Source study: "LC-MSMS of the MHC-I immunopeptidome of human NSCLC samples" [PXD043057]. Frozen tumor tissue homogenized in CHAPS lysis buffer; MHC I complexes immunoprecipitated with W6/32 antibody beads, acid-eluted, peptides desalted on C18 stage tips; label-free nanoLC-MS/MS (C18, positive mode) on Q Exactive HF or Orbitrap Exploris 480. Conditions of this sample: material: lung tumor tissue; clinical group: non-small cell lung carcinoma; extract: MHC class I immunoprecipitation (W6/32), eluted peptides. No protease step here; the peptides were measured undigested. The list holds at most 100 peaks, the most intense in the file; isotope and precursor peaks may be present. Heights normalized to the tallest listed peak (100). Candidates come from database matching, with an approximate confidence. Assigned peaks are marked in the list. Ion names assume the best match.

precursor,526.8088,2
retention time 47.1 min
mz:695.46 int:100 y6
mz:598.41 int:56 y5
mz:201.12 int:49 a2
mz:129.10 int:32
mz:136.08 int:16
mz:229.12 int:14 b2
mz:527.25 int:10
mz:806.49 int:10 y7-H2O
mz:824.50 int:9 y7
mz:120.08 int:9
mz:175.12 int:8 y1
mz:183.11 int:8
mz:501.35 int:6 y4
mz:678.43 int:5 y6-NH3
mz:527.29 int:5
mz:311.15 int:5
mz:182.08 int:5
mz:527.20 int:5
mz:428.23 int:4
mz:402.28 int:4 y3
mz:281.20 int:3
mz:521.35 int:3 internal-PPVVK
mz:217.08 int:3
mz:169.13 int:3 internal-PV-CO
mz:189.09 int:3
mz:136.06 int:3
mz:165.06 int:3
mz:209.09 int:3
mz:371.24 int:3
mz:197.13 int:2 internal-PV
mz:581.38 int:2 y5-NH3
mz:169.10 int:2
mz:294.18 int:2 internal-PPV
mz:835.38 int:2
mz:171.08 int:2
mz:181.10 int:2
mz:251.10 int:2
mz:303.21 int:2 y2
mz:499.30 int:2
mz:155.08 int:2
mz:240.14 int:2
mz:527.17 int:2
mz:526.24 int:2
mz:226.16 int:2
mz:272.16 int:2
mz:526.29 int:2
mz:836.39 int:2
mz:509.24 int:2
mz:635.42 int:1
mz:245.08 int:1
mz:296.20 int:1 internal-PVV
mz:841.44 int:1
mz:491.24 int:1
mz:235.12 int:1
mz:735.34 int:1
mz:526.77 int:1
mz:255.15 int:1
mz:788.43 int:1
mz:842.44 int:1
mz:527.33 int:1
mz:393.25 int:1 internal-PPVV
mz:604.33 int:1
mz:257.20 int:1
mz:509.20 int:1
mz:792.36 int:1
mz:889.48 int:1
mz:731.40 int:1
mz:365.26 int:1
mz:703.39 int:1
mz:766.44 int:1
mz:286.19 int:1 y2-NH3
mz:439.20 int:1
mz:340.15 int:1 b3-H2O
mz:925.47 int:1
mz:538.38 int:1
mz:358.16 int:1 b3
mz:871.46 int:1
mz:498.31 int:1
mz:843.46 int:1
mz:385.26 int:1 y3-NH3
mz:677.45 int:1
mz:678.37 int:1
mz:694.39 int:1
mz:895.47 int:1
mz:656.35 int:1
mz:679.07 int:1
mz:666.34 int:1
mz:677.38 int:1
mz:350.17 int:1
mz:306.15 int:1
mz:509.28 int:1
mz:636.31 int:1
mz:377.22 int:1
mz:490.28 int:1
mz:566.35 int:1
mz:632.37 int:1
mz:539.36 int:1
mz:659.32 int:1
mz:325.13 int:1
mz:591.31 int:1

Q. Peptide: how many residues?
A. The peptide is 9 residues long.

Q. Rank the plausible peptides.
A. DLEPPVVKR
P(correct): 99%
Also possible: nothing close

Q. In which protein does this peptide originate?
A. Protein phosphatase 1 regulatory subunit 12A (PPP1R12A, O14974), residues 23 to 31.

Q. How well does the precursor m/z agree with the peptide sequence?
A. Calculation gives m/z 526.8086, hence an error of +0.4 ppm.